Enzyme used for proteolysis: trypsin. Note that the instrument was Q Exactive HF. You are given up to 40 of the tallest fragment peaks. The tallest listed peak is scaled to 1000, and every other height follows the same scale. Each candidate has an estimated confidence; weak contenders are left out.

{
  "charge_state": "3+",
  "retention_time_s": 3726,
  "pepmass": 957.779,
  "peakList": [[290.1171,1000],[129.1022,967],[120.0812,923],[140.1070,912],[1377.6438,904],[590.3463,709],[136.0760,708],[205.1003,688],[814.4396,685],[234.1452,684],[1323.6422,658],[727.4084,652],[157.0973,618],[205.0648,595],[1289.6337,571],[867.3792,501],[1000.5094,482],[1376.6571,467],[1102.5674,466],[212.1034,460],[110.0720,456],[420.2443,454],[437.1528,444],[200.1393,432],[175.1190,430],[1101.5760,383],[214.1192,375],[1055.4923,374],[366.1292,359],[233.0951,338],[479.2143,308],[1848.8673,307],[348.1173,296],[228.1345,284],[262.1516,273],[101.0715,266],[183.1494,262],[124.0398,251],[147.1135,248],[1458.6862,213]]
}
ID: TMGM[Oxidation]VNIFNGDADLSGMTWSHGLSVSK
Confidence: 98%
Modified residues: oxidation on M4; Formula: C122H191N33O41S3; Theoretical neutral mass: 2870.3037 Da; Bond coverage: 13 of 26; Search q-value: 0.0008; Measured neutral mass: 2870.315 Da; Residues the ladder does not order: T1-M2, V5-L14, G16-M17, G22-L23, S24-V25
Peak assignments:
| m/z | ion |
|---|---|
| 110.0720 | imm H |
| 120.0812 | imm F |
| 129.1022 | y1-H2O |
| 147.1135 | y1 |
| 200.1393 | internal-NI-CO |
| 205.0648 | internal-GM[Oxidation] |
| 205.1003 | a2 |
| 214.1192 | internal-VN |
| 228.1345 | internal-NI |
| 233.0951 | b2 |
| 234.1452 | y2 |
| 290.1171 | b3 |
| 420.2443 | y4 |
| 437.1528 | b4 |
| 590.3463 | y6 |
| 727.4084 | y7 |
| 814.4396 | y8 |
| 1000.5094 | y9 |
| 1101.5760 | y10 |
| 1289.6337 | y12 |
| 1376.6571 | y13 |